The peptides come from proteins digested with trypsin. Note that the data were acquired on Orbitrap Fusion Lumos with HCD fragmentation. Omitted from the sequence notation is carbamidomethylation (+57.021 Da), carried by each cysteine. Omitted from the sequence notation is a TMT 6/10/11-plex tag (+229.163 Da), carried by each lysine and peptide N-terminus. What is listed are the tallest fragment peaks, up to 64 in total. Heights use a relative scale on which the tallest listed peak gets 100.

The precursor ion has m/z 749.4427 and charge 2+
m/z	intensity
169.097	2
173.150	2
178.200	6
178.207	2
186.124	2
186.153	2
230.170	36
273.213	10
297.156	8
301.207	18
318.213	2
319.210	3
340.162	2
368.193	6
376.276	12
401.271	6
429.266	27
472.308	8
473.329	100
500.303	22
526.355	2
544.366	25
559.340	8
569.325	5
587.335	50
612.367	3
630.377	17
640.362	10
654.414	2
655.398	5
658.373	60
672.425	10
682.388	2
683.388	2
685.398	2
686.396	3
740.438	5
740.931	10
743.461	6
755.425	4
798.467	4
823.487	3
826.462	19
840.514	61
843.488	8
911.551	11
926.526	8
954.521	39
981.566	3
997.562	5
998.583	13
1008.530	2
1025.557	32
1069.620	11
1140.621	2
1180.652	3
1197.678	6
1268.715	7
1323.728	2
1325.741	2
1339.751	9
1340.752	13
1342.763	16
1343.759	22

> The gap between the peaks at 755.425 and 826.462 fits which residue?
For a gap of 71.037, the match is alanine (A), with residue mass 71.037.

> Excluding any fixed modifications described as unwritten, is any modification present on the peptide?
No, none to report.

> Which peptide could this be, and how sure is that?
1. AQASAPAQAPK (high, 99%)

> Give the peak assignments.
[(473.329, "y2"), (840.514, "y6"), (658.373, "b5"), (587.335, "b4"), (954.521, "b8"), (230.170, "tag ion"), (1025.557, "b9"), (429.266, "b2"), (544.366, "y3"), (500.303, "b3"), (826.462, "b7"), (301.207, "b1"), (630.377, "a5"), (998.583, "y8"), (376.276, "y1"), (911.551, "y7"), (1069.620, "y9"), (640.362, "b5-H2O"), (273.213, "a1"), (740.931, "precursor-NH3^2"), (672.425, "y4"), (926.526, "a8"), (559.340, "a4"), (472.308, "a3"), (297.156, "internal-PAQ"), (743.461, "y5"), (368.193, "internal-APAQ"), (1197.678, "y10"), (401.271, "a2"), (655.398, "y4-NH3"), (569.325, "b4-H2O"), (997.562, "a9"), (740.438, "precursor-H2O^2"), (755.425, "b6"), (798.467, "a7"), (981.566, "y8-NH3"), (1180.652, "y10-NH3"), (823.487, "y6-NH3"), (654.414, "y4-H2O"), (526.355, "y3-H2O"), (169.097, "internal-AP"), (1008.530, "b9-NH3")]

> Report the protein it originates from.
Large ribosomal subunit protein eL29 (Rpl29, P47915), residues 135 to 145.

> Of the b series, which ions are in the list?
b1, b2, b3, b4, b5, b6, b7, b8 and b9.

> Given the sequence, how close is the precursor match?
Computed m/z 749.4431, giving -0.6 ppm error.

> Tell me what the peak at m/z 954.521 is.
m/z: 954.521 | Ion: b8 | Description: the first 8 residues (AQASAPAQ), charge 1+